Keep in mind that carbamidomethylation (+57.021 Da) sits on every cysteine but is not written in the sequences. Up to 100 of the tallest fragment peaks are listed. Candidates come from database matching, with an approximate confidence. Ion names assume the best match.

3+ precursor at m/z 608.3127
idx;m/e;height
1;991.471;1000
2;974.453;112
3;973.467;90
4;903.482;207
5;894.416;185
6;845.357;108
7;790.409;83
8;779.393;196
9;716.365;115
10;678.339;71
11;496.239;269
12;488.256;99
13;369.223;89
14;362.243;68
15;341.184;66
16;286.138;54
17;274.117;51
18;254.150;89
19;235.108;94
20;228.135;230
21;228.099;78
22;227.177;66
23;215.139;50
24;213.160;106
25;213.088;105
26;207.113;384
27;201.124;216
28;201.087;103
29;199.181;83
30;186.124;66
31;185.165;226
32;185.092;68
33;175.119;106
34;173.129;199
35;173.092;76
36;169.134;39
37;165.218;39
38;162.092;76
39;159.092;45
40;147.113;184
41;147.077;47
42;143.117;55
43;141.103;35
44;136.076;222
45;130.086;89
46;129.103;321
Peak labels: y1 (147.113) | y3 (362.243) | y6 (678.339) | y7 (779.393) | y8 (894.416) | y9 (991.471) | y9++ (496.239) | b2 (235.108) | y1-H2O (129.103) | y1-NH3 (130.086) | y9-H2O (973.467) | b3-H2O (274.117) | b5-H2O (488.256) | b7-NH3 (716.365) | a2 (207.113) | PD-CO internal (185.092) | IL-CO internal (199.181) | PD internal (213.088) | TI internal (215.139) | IL internal (227.177) | LN internal (228.135)
Suggested sequence: FSGTILNVPDTSDNSKK
Estimated confidence: fairly high
Other contenders: nothing close
Modifications: none
Molecular formula: C78H127N21O29
Calculated monoisotopic mass: 1821.9109 Da
Mass error: +3.0 ppm
Backbone bonds with an ion: 7 of 16
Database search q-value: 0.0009
Neutral mass: 1821.916 Da
Residues whose order the peaks leave open: F1-S2, G3-V8, S12-N14, S15-K16

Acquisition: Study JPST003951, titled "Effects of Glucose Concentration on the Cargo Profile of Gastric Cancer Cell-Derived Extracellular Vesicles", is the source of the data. The sample was prepared from Mus musculus. The sample: strain: GAN-KP gastric cancer cells; material: extracellular vesicles from conditioned medium. Digestion protease: trypsin. The spectra were recorded on Q Exactive.